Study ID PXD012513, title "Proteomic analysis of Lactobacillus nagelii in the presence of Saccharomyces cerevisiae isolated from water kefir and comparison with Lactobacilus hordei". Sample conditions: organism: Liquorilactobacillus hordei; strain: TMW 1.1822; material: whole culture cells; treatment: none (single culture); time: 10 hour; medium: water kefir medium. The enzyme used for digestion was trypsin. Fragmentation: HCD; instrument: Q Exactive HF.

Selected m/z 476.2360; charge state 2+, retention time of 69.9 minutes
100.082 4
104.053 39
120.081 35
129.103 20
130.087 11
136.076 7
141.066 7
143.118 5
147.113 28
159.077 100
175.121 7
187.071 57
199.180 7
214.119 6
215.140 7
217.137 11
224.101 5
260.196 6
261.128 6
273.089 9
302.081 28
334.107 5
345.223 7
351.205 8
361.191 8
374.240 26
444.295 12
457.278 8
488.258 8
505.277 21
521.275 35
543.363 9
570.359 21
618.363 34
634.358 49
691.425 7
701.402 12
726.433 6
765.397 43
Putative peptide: DAM[Oxidation]IMNLK, probability 80%; or DAMIM[Oxidation]NLK, probability 15%
Same sequence; the site is what is uncertain.
Source protein: PTS fructose transporter subunit IIC (BSQ49_00330, A0A3Q8CXR2) | Position in protein: 10-17 | Measured neutral mass: 950.457 Da
Peaks accounted for, taking the likeliest candidate:
y1 +K	147.113
y2 +L	260.196
y3 +N	374.240
y4 +M	505.277
y5 +I	618.363
y6 +M[Oxidation]	765.397
b2 +DA	187.071
b3 +M[Oxidation]	334.107
y1-H2O	129.103
y1-NH3	130.087
y4-NH3	488.258
y6-CH4SO	701.402
a2	159.077
int. M[Oxidation]I	261.128
imm(M)	104.053